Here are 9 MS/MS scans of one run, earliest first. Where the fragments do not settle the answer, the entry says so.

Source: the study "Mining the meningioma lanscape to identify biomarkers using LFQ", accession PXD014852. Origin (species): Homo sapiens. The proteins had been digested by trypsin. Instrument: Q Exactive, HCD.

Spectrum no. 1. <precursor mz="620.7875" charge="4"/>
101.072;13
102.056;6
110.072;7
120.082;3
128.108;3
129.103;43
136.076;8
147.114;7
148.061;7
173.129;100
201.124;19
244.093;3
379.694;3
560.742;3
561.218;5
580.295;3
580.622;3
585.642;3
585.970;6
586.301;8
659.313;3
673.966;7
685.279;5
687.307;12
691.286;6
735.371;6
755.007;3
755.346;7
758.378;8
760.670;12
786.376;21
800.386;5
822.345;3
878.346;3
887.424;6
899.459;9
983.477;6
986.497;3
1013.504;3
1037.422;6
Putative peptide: TVETRDGQVINETSQHH[+57.0215]DDLE (prob. 0.30)
Identified fragments:
m/z 101.072: imm Q
m/z 102.056: imm E
m/z 110.072: imm H
m/z 148.061: y1
m/z 173.129: a2
m/z 201.124: b2
m/z 244.093: internal NE
m/z 560.742: y9-H2O^2
m/z 685.279: y5
m/z 691.286: y11^2
m/z 760.670: y19^3
m/z 822.345: y6
m/z 887.424: b8
m/z 986.497: b9
m/z 1037.422: y8

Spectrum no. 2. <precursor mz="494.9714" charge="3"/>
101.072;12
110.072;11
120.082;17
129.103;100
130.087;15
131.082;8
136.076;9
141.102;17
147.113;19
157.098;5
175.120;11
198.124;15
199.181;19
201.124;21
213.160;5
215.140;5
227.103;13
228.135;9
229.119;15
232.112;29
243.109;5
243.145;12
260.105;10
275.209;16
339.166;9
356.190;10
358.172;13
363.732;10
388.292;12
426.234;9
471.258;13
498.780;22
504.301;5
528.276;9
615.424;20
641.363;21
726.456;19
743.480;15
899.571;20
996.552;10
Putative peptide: [+57.0215]-GKDLIGVQNLLKK (prob. 0.75)
Identified fragments:
m/z 101.072: imm Q
m/z 129.103: y1-H2O
m/z 130.087: y1-NH3
m/z 147.113: y1
m/z 243.145: b2
m/z 275.209: y2
m/z 358.172: b3
m/z 363.732: y6-NH3^2
m/z 388.292: y3
m/z 426.234: b8-NH3^2
m/z 471.258: b4
m/z 615.424: y5
m/z 641.363: b6
m/z 726.456: y6-NH3
m/z 743.480: y6
m/z 899.571: y8

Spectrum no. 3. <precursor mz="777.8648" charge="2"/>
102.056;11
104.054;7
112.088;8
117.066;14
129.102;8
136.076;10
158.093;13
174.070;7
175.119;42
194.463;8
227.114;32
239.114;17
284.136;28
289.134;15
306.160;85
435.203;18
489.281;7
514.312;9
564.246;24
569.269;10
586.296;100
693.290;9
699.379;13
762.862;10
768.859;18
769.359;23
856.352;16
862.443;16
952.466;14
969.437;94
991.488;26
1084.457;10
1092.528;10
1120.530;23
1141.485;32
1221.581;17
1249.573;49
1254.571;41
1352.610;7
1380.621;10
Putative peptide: [+57.0215]-SRLGDLYEEEMR (prob. 0.75)
Identified fragments:
m/z 102.056: imm E
m/z 104.054: imm M
m/z 112.088: imm R-NH3
m/z 117.066: a1
m/z 136.076: imm Y
m/z 158.093: y1-NH3
m/z 175.119: y1
m/z 284.136: b2-NH3
m/z 289.134: y2-NH3
m/z 306.160: y2
m/z 435.203: y3
m/z 564.246: y4
m/z 569.269: b5-NH3
m/z 586.296: b5
m/z 693.290: y5
m/z 699.379: b6
m/z 768.859: parent-H2O^2
m/z 769.359: parent-NH3^2
m/z 856.352: y6
m/z 862.443: b7
m/z 969.437: y7
m/z 991.488: b8
m/z 1084.457: y8
m/z 1092.528: a9
m/z 1120.530: b9
m/z 1141.485: y9
m/z 1221.581: a10
m/z 1249.573: b10
m/z 1254.571: y10
m/z 1352.610: a11
m/z 1380.621: b11

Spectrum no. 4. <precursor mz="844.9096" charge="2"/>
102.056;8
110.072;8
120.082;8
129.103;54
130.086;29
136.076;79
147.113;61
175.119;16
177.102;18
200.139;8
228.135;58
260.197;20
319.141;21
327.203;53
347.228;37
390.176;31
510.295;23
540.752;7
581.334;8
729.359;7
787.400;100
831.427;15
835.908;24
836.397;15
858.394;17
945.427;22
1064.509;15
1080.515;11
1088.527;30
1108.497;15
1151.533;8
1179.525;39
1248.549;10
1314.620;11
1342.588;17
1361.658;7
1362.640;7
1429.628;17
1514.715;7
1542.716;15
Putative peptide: DTRNELESYAYSLK (prob. 0.99)
Calculated mass: 1687.8053 Da
Protein's organism: Homo sapiens
Order not fixed by the main ion series: T2-L6
Identified fragments:
m/z 102.056: imm E
m/z 129.103: y1-H2O
m/z 130.086: y1-NH3
m/z 136.076: imm Y
m/z 147.113: y1
m/z 260.197: y2
m/z 347.228: y3
m/z 510.295: y4
m/z 581.334: y5
m/z 729.359: b6
m/z 787.400: y13^2
m/z 831.427: y7
m/z 835.908: parent-H2O^2
m/z 836.397: parent-NH3^2
m/z 858.394: b7
m/z 945.427: b8
m/z 1108.497: b9
m/z 1151.533: a10
m/z 1179.525: b10
m/z 1342.588: b11
m/z 1429.628: b12
m/z 1514.715: a13
m/z 1542.716: b13

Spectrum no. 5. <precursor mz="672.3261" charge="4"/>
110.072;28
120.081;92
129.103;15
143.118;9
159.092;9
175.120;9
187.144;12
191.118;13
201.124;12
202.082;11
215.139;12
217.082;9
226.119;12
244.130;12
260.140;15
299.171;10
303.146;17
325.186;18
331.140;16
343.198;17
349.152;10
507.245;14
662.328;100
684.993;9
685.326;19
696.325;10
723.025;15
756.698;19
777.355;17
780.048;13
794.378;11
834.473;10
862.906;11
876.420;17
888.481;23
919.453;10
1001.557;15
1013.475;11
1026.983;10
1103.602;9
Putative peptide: GTFSQLSELH[+57.0215]C[+57.0215]DKLHVDPENFR (prob. 0.25)
Identified fragments:
m/z 110.072: imm H
m/z 120.081: imm F
m/z 175.120: y1
m/z 201.124: internal LS
m/z 217.082: internal SE
m/z 244.130: internal DK
m/z 507.245: y8^2
m/z 662.328: y5
m/z 684.993: y16^3
m/z 685.326: y16^3 M+1
m/z 777.355: y6
m/z 794.378: y19^3
m/z 876.420: y7
m/z 1013.475: y8
m/z 1026.983: y16^2

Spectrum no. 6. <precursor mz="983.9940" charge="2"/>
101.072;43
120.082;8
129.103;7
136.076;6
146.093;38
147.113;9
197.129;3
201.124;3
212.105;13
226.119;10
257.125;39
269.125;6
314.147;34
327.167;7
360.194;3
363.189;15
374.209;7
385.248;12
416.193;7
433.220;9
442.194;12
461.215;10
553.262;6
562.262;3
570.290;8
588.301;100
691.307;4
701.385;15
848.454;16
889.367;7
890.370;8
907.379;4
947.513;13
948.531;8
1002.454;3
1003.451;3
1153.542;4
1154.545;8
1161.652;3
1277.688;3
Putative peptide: [+57.0215]-AQGFTEDTIVFLPQTDK (prob. 0.75)
Identified fragments:
m/z 101.072: a1
m/z 120.082: imm F
m/z 129.103: y1-H2O
m/z 147.113: y1
m/z 226.119: internal PQ
m/z 257.125: b2
m/z 314.147: b3
m/z 327.167: internal PQT
m/z 363.189: y3
m/z 433.220: a4
m/z 442.194: internal PQTD
m/z 461.215: b4
m/z 562.262: b5
m/z 570.290: y5-H2O
m/z 588.301: y5
m/z 691.307: b6
m/z 701.385: y6
m/z 848.454: y7
m/z 889.367: b8-H2O
m/z 890.370: b8-H2O M+1
m/z 907.379: b8
m/z 1002.454: b9-H2O
m/z 1003.451: b9-H2O M+1
m/z 1161.652: y10

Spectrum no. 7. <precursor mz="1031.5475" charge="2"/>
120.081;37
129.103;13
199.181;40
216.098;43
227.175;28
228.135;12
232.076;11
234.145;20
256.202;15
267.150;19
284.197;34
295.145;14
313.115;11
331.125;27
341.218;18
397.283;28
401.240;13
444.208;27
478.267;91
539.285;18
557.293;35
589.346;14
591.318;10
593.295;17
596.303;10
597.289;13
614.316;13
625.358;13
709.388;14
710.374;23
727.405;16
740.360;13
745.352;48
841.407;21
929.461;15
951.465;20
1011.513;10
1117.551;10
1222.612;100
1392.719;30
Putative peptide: LINTDIGLPNGLTFDPFSK (prob. 0.99)
Calculated mass: 2061.0783 Da
Protein's organism: Homo sapiens
Order not fixed by the main ion series: T4-D5, P9-N10, G11-L12, P16-F17, S18-K19
Identified fragments:
m/z 120.081: imm F
m/z 129.103: y1-H2O
m/z 199.181: a2
m/z 216.098: internal NT
m/z 227.175: b2
m/z 228.135: internal IN
m/z 234.145: y2
m/z 284.197: internal IGL
m/z 313.115: internal NTD-H2O
m/z 331.125: internal NTD
m/z 341.218: b3
m/z 444.208: internal INTD
m/z 478.267: y4
m/z 539.285: b5-H2O
m/z 557.293: b5
m/z 593.295: y5
m/z 709.388: b7-H2O
m/z 710.374: b7-NH3
m/z 727.405: b7
m/z 740.360: y6
m/z 841.407: y7
m/z 1011.513: y9
m/z 1222.612: y11
m/z 1392.719: y13

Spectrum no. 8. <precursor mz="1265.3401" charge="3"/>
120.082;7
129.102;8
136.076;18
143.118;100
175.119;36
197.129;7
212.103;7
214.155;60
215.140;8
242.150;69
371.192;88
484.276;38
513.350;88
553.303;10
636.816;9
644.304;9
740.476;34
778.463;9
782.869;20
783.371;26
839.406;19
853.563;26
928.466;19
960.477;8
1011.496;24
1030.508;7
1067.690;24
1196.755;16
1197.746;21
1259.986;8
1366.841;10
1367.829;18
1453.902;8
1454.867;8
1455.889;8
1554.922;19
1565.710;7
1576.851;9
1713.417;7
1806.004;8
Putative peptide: [+57.0215]-IAELC[+57.0215]ANSIKDYELQLASYTSGLETLLNIPIKR (prob. 0.75)
Identified fragments:
m/z 136.076: imm Y
m/z 143.118: a1
m/z 175.119: y1
m/z 197.129: internal TL-H2O
m/z 214.155: a2
m/z 215.140: internal TL
m/z 242.150: b2
m/z 371.192: b3
m/z 484.276: b4
m/z 513.350: y4
m/z 636.816: b11^2
m/z 644.304: b5
m/z 740.476: y6
m/z 782.869: b13^2
m/z 783.371: b13^2 M+1
m/z 839.406: b14^2
m/z 853.563: y7
m/z 1011.496: b9-H2O
m/z 1030.508: b18-NH3^2
m/z 1067.690: y9
m/z 1366.841: y12
m/z 1554.922: y14

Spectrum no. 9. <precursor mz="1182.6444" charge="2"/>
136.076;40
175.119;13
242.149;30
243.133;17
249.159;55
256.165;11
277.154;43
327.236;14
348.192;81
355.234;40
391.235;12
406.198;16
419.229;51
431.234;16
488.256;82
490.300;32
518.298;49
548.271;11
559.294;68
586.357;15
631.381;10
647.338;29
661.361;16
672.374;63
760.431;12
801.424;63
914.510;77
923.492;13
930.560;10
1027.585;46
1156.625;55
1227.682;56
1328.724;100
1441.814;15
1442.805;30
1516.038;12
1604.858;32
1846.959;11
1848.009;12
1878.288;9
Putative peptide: YLAAVLEYLTAEILELAGNAAR (prob. 0.99)
Calculated mass: 2363.2737 Da
Order not fixed by the main ion series: Y1-L2, N19-A21
Identified fragments:
m/z 136.076: imm Y
m/z 175.119: y1
m/z 242.149: internal AAV
m/z 243.133: internal LE
m/z 249.159: a2
m/z 256.165: internal LAA
m/z 277.154: b2
m/z 348.192: b3
m/z 355.234: internal LAAV
m/z 391.235: a4
m/z 406.198: internal LEY
m/z 419.229: b4
m/z 431.234: y4
m/z 488.256: y5
m/z 490.300: a5
m/z 518.298: b5
m/z 559.294: y6
m/z 631.381: b6
m/z 672.374: y7
m/z 760.431: b7
m/z 801.424: y8
m/z 914.510: y9
m/z 923.492: b8
m/z 1027.585: y10
m/z 1156.625: y11
m/z 1227.682: y12
m/z 1328.724: y13
m/z 1441.814: y14
m/z 1604.858: y15
m/z 1846.959: y17